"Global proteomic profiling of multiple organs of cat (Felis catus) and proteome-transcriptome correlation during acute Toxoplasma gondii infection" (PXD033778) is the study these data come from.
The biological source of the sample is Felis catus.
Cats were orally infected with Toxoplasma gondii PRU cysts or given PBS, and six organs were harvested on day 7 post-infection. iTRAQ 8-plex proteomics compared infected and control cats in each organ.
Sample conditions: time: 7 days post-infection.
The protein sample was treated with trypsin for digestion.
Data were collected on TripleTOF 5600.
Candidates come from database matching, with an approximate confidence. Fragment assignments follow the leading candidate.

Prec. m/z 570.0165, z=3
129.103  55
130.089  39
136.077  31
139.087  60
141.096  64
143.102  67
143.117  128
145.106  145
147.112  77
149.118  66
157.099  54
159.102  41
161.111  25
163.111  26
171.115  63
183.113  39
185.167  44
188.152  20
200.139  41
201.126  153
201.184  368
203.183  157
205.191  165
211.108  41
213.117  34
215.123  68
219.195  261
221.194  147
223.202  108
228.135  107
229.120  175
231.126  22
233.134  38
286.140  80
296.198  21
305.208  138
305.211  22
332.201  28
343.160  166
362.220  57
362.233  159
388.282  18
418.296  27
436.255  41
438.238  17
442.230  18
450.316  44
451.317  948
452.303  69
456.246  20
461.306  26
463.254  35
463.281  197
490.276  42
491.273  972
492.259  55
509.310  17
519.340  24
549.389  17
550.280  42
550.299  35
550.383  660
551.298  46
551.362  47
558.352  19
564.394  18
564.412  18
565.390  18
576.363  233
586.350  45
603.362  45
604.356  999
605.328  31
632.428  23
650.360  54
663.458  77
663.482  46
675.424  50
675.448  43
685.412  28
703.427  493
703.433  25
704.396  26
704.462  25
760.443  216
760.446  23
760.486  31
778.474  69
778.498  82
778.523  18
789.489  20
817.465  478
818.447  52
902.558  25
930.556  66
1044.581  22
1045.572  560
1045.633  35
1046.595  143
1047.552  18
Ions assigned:
228.135: int. GGL
286.140: int. GLD
305.211: cleaved tag
343.160: int. GGLD
362.233: b1
451.317: y1
463.281: a2
491.273: b2
550.383: y2
576.363: a3
586.350: b3-H2O
604.356: b3
663.482: y3
685.412: b4-H2O
703.427: b4
760.446: b5
760.486: y4-H2O
778.498: y4
817.465: b6
902.558: a7
930.556: b7
1045.572: b8
Peptide call: [iTRAQ8plex]-GELVGGLDIVK[iTRAQ8plex]
Reliability: almost certain
Runners-up: nothing close
Monoisotopic mass: 1707.0392 Da | Matched intensity: 57% | Protein: Thioredoxin domain-containing protein (GLRX3, A0ABI7X5S0) | Position in protein: 308-318 | Taxon: Felis catus | Measured neutral mass: 1707.028 Da